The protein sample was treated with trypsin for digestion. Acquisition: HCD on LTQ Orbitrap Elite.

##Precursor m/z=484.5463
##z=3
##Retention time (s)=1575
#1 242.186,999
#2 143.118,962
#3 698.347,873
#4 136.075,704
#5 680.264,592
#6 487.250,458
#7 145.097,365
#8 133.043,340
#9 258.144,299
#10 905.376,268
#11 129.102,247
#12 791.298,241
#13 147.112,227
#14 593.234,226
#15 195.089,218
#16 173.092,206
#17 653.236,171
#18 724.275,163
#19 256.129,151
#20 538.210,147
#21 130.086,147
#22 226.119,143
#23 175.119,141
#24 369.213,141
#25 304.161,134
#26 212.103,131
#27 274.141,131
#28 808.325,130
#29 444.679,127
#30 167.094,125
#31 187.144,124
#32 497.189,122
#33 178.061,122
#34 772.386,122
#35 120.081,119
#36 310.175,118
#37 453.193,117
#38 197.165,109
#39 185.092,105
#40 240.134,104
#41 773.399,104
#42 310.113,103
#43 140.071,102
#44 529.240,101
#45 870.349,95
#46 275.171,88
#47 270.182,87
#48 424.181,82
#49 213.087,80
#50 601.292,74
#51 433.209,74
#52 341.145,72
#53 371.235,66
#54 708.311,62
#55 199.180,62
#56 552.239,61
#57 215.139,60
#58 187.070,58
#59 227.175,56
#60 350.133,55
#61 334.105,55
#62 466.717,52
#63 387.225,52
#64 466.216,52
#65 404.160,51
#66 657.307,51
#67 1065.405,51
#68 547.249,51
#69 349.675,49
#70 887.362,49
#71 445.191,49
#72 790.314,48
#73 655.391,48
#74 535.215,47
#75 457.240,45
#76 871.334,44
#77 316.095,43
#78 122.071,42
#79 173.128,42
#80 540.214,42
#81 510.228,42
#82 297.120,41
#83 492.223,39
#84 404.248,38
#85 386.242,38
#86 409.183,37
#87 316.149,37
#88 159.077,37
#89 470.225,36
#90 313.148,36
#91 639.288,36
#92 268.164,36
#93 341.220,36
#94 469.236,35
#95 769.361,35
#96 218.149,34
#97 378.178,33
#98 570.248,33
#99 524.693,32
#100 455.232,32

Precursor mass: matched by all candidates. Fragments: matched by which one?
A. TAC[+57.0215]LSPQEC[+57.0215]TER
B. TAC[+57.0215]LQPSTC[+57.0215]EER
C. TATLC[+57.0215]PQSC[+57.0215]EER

(C)
Looking at matched b and y ions, we get 3 for A, 6 for B and 14 for C.

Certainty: 99%
Annotated peaks: 680.264 y5 | 145.097 a2 | 133.043 C(cam) immonium | 905.376 y7 | 791.298 y6-NH3 | 593.234 y4 | 173.092 b2 | 256.129 b3-H2O | 175.119 y1 | 369.213 b4-H2O | 304.161 y2 | 274.141 b3 | 808.325 y6 | 444.679 y7-NH3²⁺ | 453.193 y7²⁺ | 529.240 b5-H2O | 433.209 y3 | 387.225 b4 | 1065.405 y8 | 547.249 b5 | 887.362 y7-H2O | 790.314 y6-H2O | 297.120 y4²⁺ | 313.148 internal PQS | 524.693 y8-NH3²⁺